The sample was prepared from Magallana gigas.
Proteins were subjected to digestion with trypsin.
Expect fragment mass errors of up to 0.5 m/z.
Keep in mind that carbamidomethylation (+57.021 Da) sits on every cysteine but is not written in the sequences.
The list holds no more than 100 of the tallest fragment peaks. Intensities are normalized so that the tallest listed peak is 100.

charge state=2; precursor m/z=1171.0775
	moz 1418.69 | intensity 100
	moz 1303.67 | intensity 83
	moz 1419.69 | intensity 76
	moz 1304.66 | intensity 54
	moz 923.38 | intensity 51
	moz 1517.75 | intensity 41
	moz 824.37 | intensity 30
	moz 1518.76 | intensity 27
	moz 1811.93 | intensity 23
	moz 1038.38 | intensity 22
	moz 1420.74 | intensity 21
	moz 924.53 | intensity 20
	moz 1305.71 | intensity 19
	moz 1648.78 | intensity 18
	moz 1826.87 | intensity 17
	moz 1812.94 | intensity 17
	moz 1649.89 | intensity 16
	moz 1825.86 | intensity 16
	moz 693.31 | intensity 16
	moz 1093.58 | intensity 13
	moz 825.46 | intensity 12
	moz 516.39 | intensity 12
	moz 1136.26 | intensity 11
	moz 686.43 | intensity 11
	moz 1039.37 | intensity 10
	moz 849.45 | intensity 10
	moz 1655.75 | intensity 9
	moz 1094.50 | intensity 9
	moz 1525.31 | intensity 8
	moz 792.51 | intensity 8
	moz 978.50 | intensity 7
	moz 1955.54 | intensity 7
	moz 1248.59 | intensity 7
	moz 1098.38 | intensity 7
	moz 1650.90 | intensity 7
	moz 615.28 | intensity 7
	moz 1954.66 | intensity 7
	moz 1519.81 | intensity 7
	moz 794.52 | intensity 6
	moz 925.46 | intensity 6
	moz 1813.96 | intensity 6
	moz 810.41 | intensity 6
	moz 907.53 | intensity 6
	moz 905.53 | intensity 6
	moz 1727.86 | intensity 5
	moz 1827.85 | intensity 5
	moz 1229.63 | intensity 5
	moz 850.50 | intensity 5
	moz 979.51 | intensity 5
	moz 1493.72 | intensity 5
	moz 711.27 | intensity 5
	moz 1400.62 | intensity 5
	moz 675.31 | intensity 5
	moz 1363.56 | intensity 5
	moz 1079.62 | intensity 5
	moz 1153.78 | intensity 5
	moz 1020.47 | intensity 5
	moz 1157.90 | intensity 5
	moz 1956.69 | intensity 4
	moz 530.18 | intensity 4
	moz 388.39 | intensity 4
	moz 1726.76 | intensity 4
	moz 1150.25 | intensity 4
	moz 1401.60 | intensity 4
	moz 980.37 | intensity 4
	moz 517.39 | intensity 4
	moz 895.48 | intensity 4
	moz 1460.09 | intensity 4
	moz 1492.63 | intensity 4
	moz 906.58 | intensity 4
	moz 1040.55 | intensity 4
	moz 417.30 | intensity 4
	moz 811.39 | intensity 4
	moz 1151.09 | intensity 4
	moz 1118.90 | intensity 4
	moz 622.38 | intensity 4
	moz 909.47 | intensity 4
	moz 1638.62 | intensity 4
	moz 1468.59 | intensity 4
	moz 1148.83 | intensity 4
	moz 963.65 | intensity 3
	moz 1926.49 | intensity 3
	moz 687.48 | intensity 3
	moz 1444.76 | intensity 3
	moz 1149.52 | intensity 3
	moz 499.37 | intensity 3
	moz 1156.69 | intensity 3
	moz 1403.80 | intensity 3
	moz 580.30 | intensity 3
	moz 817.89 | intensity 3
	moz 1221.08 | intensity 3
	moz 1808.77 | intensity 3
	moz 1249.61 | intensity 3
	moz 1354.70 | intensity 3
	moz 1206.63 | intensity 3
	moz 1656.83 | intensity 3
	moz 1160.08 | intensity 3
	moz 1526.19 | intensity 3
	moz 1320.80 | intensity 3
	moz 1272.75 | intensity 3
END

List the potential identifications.
* GMEVIYMVDPIDEYAVQQLK - 99%

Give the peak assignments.
y12+ at 1418.69 | y11+ at 1303.67 | y12+ iso1 at 1419.69 | y11+ iso1 at 1304.66 | b8+ at 923.38 | y13+ at 1517.75 | b7+ at 824.37 | y13+ iso1 at 1518.76 | y15+ at 1811.93 | b9+ at 1038.38 | b8+ iso1 at 924.53 | y14+ at 1648.78 | b16+ iso1 at 1826.87 | y15+ iso1 at 1812.94 | y14+ iso1 at 1649.89 | b16+ at 1825.86 | b6+ at 693.31 | y9+ at 1093.58 | b7+ iso1 at 825.46 | y4+ at 516.39 | y6+ at 686.43 | b9+ iso1 at 1039.37 | y7+ at 849.45 | b14+ at 1655.75 | y9+ iso1 at 1094.50 | y8+ at 978.50 | b11+ at 1248.59 | y5+ at 615.28 | b8-H2O+ at 905.53 | b15+ iso1 at 1727.86 | y7+ iso1 at 850.50 | y8+ iso1 at 979.51 | y12-H2O+ at 1400.62 | b6-H2O+ at 675.31 | b12+ at 1363.56 | b9-H2O+ at 1020.47 | b5+ at 530.18 | b15+ at 1726.76 | y4+ iso1 at 517.39 | a8+ at 895.48 | b13+ at 1492.63 | b4+ at 417.30 | y6+ iso1 at 687.48 | b11+ iso1 at 1249.61 | y10+ at 1206.63 | b14+ iso1 at 1656.83

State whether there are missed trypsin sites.
None were missed.

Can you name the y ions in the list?
y4, y5, y6, y7, y8, y9, y10, y11, y12, y13, y14 and y15.